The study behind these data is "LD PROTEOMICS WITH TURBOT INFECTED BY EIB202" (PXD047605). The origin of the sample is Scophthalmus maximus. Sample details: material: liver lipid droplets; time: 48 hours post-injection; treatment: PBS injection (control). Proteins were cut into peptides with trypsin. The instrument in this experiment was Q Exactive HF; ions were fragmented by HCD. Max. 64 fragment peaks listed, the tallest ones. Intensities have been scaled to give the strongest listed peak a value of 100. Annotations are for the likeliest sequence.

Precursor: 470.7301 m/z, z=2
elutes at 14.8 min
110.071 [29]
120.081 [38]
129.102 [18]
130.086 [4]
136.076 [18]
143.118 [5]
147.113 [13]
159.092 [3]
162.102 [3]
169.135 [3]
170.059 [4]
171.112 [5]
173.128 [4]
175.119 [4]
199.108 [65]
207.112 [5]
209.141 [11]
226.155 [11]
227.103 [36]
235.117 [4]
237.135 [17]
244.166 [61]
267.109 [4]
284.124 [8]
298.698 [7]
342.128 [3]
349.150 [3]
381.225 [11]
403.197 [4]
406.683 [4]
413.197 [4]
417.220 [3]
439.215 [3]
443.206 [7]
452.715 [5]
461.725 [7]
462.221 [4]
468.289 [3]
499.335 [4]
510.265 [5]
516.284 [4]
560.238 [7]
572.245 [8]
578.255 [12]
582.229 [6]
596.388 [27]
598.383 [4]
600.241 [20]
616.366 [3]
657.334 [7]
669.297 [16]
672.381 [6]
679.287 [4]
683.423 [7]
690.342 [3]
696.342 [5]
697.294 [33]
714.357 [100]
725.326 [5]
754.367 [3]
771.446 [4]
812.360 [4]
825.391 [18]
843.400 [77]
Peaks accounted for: 110.071 is Imm-H | 120.081 is Imm-F | 129.102 is y1-H2O | 130.086 is y1-NH3 | 147.113 is y1 | 199.108 is a2 | 226.155 is y2-H2O | 227.103 is b2 | 235.117 is int. HP | 244.166 is y2 | 267.109 is int. EH | 284.124 is b3 | 349.150 is b6^2+ | 381.225 is y3 | 413.197 is y7-H2O^2+ | 461.725 is parent-H2O^2+ | 462.221 is parent-NH3^2+ | 510.265 is y4 | 560.238 is b5 | 657.334 is y5 | 669.297 is a6 | 679.287 is b6-H2O | 696.342 is y6-H2O | 697.294 is b6 | 714.357 is y6 | 825.391 is y7-H2O | 843.400 is y7
Peptide: PEGFEHPK, probability 0.99
Mods: none; Elemental formula: C43H61N11O13; Error: +0.7 ppm; Share of listed intensity explained: 71%; Backbone bonds with an ion: 7 of 7; Precursor neutral mass: 939.446 Da; Cleavage: one end was not made by the enzyme; Order not shown by the fragments: none